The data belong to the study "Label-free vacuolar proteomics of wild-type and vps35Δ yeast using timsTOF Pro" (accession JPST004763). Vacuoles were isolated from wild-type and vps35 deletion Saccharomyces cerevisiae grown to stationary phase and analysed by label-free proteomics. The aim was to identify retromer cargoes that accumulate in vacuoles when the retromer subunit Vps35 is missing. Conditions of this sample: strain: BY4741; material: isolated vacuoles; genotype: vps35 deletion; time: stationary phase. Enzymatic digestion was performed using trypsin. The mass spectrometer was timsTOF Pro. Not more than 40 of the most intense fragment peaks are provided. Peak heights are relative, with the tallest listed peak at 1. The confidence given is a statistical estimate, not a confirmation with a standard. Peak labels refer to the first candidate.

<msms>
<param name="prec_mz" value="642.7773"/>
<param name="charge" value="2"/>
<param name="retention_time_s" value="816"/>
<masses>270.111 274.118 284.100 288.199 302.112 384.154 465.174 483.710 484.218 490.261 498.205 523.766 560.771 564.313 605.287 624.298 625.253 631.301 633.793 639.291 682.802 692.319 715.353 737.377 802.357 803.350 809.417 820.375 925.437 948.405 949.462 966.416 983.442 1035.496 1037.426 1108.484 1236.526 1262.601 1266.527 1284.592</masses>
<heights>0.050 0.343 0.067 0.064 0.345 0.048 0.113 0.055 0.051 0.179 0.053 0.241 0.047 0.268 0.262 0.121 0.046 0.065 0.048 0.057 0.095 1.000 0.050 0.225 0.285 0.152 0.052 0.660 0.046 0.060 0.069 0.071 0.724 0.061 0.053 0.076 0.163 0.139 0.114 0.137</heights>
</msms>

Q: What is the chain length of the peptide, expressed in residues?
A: Its length is 10 residues.

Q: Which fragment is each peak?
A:
288.199,y2 +LR
490.261,y4 +SD
605.287,y5 +D
692.319,y6 +S
820.375,y7 +Q
983.442,y8 +Y
302.112,b2 +DW
465.174,b3 +Y
802.357,y7-H2O
803.350,y7-NH3
966.416,y8-NH3
483.710,y8-NH3 2+
284.100,b2-H2O
274.118,a2

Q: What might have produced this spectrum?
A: DWYQSDSDLR 99%